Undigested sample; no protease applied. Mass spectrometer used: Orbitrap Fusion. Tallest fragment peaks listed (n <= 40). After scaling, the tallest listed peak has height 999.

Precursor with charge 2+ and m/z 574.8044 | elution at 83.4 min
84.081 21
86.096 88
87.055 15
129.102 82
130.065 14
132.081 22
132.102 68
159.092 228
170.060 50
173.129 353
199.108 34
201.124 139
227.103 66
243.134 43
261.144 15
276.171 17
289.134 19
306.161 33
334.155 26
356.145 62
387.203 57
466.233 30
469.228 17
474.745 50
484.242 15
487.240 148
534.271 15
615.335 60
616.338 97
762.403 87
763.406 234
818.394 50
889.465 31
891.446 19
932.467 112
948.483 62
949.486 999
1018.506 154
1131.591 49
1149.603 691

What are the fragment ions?
imm. K-17 = 84.081; imm. L/I = 86.096; y1 = 132.102; imm. W = 159.092; a2 = 173.129; b2 = 201.124; y2-18 = 243.134; y2 = 261.144; int(PEE) = 356.145; b3 = 387.203; y7-17^2 = 466.233; y4-18 = 469.228; y7^2 = 474.745; int(KPEE) = 484.242; y4 = 487.240; b4 = 534.271; y5 = 615.335; y6 = 762.403; y7 = 948.483

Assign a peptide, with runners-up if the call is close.
#1 SLWFKPEEL (confidence 99%)

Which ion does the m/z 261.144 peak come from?
That's y2 at m/z 261.144, in other words the last 2 residues (EL), charge 1+.

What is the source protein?
Nucleoside diphosphate kinase B (NME2, P22392), residues 131 to 139.

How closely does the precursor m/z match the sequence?
+2.5 ppm, based on a calculated m/z of 574.8030.